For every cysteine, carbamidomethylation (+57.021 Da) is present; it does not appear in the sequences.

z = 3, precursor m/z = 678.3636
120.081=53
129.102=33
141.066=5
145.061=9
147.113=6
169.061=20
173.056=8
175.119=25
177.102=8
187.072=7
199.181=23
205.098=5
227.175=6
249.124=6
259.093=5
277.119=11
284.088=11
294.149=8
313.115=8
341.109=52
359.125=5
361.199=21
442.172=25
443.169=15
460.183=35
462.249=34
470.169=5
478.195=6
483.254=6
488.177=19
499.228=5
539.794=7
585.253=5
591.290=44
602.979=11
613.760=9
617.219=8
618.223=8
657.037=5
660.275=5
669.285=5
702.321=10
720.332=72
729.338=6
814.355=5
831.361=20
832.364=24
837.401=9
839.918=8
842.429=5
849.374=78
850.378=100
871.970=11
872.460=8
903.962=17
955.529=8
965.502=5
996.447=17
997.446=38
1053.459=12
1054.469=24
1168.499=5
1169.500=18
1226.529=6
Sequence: IIKEEINDIKDTDVIM[+15.9949]K (90%)
Formula: C88H153N21O31S
Mass error: -3.6 ppm
Explained intensity: 14%
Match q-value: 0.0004
Observed mass: 2032.069 Da
Order taken from the database: E4-D8, D11-I15
Identified fragments:
* 129.10 = y1-H2O
* 147.11 = y1
* 199.18 = a2
* 227.18 = b2
* 277.12 = y2-NH3
* 294.15 = y2
* 483.25 = y8(2+)
* 539.79 = y9(2+)
* 602.98 = y15(3+)
* 657.04 = prec-CH4SO(3+)
* 837.40 = y7
* 839.92 = y14(2+)
* 903.96 = y15(2+)
* 965.50 = y8

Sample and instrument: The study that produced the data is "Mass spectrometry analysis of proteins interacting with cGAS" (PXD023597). Species: Homo sapiens. The sample: strain: HEK293A; material: cell lysate immunoprecipitate; extract: S-protein agarose pull-down, SDS-PAGE gel slices, trypsin digest. Digestion: trypsin. The instrument was LTQ Orbitrap Elite, and the fragmentation method was HCD.